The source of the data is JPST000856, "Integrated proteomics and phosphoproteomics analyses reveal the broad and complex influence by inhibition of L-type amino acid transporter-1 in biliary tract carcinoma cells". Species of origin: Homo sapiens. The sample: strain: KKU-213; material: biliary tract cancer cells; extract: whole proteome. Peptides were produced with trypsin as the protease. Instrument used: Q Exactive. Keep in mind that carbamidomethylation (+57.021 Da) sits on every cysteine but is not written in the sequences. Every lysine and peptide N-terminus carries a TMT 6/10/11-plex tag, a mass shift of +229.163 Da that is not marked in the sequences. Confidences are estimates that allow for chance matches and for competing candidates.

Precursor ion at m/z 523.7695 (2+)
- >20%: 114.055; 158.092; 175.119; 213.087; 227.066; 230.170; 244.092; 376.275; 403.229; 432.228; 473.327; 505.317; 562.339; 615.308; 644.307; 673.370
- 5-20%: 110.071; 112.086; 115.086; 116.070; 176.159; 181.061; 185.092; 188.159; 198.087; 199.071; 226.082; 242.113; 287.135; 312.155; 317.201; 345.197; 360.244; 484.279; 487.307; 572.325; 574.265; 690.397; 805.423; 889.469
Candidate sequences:
* SDPDVER, 90%
Modifications: only the fixed ones
Chemical formula: C40[13C]4H72N11[15N]O17
Calculated mass: 1045.5243 Da
Mass error: +0.1 ppm
Matched intensity: 49%
Cleavages seen: 4 of 6
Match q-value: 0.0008
Protein's organism: Homo sapiens
Neutral mass: 1045.524 Da
Fragment matches:
175.12: y1
403.23: y3
615.31: y5
317.20: b1
432.23: b2
644.31: b4
158.09: y1-17
287.14: y2-17
312.16: internal-PDV
112.09: Imm-R-17
230.17: whole tag